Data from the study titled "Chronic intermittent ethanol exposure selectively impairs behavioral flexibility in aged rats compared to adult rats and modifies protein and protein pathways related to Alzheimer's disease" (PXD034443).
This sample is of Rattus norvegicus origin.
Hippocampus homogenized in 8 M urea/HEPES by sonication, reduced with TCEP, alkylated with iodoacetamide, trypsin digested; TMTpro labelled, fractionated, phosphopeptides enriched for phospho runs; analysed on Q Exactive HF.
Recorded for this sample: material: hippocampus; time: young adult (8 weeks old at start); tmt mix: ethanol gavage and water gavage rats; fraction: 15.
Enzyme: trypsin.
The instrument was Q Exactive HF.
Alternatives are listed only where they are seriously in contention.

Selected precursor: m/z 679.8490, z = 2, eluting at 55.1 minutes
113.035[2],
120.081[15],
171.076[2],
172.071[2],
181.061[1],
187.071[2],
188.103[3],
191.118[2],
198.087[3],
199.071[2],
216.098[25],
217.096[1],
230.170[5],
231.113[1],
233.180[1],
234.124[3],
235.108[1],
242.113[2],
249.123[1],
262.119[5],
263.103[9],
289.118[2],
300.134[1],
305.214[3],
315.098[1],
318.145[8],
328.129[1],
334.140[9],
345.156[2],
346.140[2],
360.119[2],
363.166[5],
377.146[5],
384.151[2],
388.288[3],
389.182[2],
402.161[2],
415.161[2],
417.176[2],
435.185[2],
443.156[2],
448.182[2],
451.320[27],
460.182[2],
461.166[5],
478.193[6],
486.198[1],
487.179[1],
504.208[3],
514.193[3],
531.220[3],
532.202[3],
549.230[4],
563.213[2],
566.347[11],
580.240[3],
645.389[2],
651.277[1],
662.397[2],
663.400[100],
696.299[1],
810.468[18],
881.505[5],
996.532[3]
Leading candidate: TNFDAFPDK(+304.21)
Confidence in the match: confident
Next best: none close
PTMs: a TMTpro tag on K9; Elemental formula: C56[13C]7H92N12[15N]2O19; Precursor error: -0.3 ppm; Matched intensity: 80%; Cleavages seen: 7 of 8
Marked peaks: [(120.08, "imm. F"), (187.07, "DA internal"), (188.10, "a2"), (198.09, "b2-H2O"), (199.07, "b2-NH3"), (216.10, "b2"), (234.12, "NF-CO internal"), (235.11, "FD-CO internal"), (262.12, "NF internal"), (263.10, "FD internal"), (305.21, "cleaved tag"), (334.14, "FDA internal"), (345.16, "b3-H2O"), (346.14, "b3-NH3"), (363.17, "b3"), (377.15, "NFD internal"), (448.18, "NFDA internal"), (451.32, "y1"), (460.18, "b4-H2O"), (461.17, "b4-NH3"), (478.19, "b4"), (531.22, "b5-H2O"), (532.20, "b5-NH3"), (549.23, "b5"), (566.35, "y2"), (645.39, "y3-H2O"), (663.40, "y3"), (696.30, "b6"), (810.47, "y4"), (881.51, "y5"), (996.53, "y6")]